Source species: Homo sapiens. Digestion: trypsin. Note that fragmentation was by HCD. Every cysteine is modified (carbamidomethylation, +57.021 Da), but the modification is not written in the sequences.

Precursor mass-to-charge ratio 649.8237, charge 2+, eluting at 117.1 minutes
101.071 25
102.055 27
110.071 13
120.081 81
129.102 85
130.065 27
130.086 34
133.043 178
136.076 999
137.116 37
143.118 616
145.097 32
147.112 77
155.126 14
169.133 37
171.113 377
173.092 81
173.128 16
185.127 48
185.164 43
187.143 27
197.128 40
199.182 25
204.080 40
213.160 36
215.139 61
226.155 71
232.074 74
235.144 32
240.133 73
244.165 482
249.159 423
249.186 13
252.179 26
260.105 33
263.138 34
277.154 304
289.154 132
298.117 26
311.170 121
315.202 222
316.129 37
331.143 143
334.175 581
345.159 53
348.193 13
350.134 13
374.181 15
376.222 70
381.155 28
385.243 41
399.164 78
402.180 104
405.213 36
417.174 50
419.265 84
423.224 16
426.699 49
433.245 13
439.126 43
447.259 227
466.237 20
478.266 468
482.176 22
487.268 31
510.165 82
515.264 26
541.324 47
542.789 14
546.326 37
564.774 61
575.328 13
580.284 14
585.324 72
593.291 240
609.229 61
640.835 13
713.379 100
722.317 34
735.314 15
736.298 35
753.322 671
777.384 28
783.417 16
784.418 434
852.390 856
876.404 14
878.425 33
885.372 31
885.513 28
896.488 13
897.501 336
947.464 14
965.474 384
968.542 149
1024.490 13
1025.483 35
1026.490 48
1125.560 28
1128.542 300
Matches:
1) AVYLVCN[+0.9840]YAPK, probability 99%
Modifications: deamidation on N7
Molecular formula: C60H91N13O17S
Bonds covered: 9 of 10
Protein match: Peptidase inhibitor 15 (PI15, O43692)
Measured neutral mass: 1297.633 Da
Order taken from the database: A1-V2
Identified fragments:
| m/z | ion |
|---|---|
| 129.10 | y1-18 |
| 130.09 | y1-17 |
| 133.04 | C(cam) immonium |
| 136.08 | Y immonium |
| 143.12 | a2 |
| 147.11 | y1 |
| 171.11 | b2 |
| 185.16 | int. LV-28 |
| 213.16 | int. LV |
| 226.16 | y2-18 |
| 235.14 | int. VY-28 |
| 244.17 | y2 |
| 249.16 | int. YL-28 |
| 260.11 | int. VC |
| 263.14 | int. VY |
| 277.15 | int. YL |
| 315.20 | y3 |
| 334.18 | b3 |
| 350.13 | int. N[+0.9840]YA |
| 376.22 | int. VYL |
| 419.27 | a4 |
| 426.70 | y7(2+) |
| 439.13 | int. CN[+0.9840]Y |
| 447.26 | b4 |
| 478.27 | y4 |
| 510.17 | int. CN[+0.9840]YA |
| 546.33 | b5 |
| 564.77 | y9(2+) |
| 593.29 | y5 |
| 736.30 | y6-17 |
| 753.32 | y6 |
| 852.39 | y7 |
| 965.47 | y8 |
| 1128.54 | y9 |